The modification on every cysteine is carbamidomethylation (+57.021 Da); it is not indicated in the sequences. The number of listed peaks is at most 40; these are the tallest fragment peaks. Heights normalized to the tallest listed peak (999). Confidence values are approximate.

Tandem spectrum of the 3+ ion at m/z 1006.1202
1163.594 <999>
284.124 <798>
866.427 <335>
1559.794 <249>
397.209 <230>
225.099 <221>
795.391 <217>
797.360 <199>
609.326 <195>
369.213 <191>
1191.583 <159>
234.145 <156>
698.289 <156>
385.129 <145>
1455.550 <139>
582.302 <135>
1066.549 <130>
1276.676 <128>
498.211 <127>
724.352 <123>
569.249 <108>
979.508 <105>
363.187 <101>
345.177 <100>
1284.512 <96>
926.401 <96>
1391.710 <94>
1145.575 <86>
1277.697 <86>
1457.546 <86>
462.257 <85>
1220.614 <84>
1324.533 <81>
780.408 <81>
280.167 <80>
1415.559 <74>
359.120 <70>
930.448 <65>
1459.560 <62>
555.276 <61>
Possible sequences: not identified
Observed mass: 3015.339 Da

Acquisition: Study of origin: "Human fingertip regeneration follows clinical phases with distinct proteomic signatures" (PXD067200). Sample source (organism): Homo sapiens. Experimental condition: material: wound fluid; clinical group: fingertip amputation wound; treatment: silicone finger cap. enzyme=trypsin. The measurements were made on Q Exactive HF.